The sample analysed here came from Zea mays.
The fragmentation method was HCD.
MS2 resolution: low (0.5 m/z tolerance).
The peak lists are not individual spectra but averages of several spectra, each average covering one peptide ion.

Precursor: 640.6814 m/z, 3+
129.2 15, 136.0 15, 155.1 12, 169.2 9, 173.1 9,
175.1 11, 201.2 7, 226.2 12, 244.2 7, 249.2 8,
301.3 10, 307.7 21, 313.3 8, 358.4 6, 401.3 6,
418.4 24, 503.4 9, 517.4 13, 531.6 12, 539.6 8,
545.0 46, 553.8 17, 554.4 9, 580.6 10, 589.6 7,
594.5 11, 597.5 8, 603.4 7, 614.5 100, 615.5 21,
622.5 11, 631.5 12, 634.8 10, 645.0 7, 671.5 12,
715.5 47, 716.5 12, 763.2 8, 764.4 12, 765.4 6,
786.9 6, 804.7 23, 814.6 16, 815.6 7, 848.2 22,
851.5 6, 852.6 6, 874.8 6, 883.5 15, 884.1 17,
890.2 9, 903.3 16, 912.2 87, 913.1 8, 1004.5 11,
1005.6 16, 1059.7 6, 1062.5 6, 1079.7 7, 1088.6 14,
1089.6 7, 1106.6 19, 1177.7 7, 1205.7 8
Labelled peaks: 155.1 b2, 175.1 y1, 226.2 b3, 307.7 y6++, 358.4 y7++, 401.3 y4-NH3, 418.4 y4, 503.4 b11++, 517.4 y5, 545.0 b12-H2O++, 553.8 b12++, 589.6 y18+++, 594.5 b13-H2O++, 597.5 y6-NH3, 603.4 b13++, 614.5 y6, 615.5 y6 iso1, 634.8 precursor-H2O+++, 645.0 b14-H2O++, 715.5 y7, 716.5 y7 iso1, 764.4 b8, 765.4 b8 iso1, 804.7 y16++, 814.6 y8, 815.6 y8 iso1, 848.2 y17++, 874.8 y18-H2O++, 883.5 y18++, 912.2 y19++, 1005.6 b11, 1059.7 y11, 1088.6 b12-H2O, 1106.6 b12, 1205.7 b13
Possible identities: {"PGASPRPTPSGTVTPVSGVR": "high, 99%"}
Modifications: none; Chemical formula: C82H138N26O27; Calculated mass: 1919.0225 Da; Matched intensity: 71%